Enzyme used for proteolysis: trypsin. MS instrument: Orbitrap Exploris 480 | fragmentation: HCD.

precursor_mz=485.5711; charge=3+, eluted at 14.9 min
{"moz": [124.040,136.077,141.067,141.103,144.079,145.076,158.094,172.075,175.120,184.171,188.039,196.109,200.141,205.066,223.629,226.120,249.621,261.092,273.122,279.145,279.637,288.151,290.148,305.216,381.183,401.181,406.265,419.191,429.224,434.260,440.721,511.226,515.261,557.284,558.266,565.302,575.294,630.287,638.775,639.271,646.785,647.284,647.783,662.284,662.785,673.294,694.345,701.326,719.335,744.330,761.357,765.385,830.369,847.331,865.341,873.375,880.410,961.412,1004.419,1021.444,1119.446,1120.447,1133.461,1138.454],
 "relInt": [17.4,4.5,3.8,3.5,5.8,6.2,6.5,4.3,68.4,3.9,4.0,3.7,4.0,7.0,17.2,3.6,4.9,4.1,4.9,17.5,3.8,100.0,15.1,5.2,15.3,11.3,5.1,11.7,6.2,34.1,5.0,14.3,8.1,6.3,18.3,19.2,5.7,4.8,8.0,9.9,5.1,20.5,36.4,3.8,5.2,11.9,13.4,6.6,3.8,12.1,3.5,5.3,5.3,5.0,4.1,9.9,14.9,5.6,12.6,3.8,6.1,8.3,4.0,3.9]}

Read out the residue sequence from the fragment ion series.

The precursor at m/z 485.5711 with charge 3+ has a neutral mass of 1453.691 Da.

With water plus a proton (19.018) as the starting point, the y ladder from the C-terminus reads:
y1 175.120: +156.102 = R
y2 290.148: +115.028 = D
y4 575.294: +285.146 = a gap (could be E + R, or V + W, in either order)
y? 761.357: +186.063 = a gap (could be W, or A + D, or E + G, in either order)
y? 1021.444: +260.087 = a gap (could be E + M, in either order)
From the last y ion to the whole peptide (MH+): 433.25 = E with the terminal +304.21

Start at 1.007 (a proton) and follow the b series from the N-terminus:
b1 434.260: +433.253 = E with the terminal +304.21
b2 565.302: +131.042 = M
b3 694.345: +129.043 = E
b4 765.385: +71.040 = A
b5 880.410: +115.025 = D

What the steps support is [TMTpro]-EMEAD<gap 285.146>DR; they leave the rest open.

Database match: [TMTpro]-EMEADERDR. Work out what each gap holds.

ER weighs 285.144, for the gap of 285.146.
Whole peptide: calculated 1453.679 Da, measured 1453.691.

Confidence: 99%
Fragment assignments: 158.094 -> y_1-NH3, 175.120 -> y_1, 223.629 -> y_3 2+, 261.092 -> internal ME, 273.122 -> y_2-NH3, 279.145 -> y_4-H2O 2+, 279.637 -> y_4-NH3 2+, 288.151 -> y_4 2+, 290.148 -> y_2, 305.216 -> whole tag, 381.183 -> y_6 2+, 401.181 -> internal DER, 406.265 -> a_1, 429.224 -> y_3-NH3, 434.260 -> b_1, 511.226 -> y_8 2+, 557.284 -> y_4-H2O, 558.266 -> y_4-NH3, 565.302 -> b_2, 575.294 -> y_4, 673.294 -> y_5-NH3, 694.345 -> b_3, 744.330 -> y_6-NH3, 761.357 -> y_6, 765.385 -> b_4, 873.375 -> y_7-NH3, 880.410 -> b_5, 1004.419 -> y_8-NH3, 1021.444 -> y_8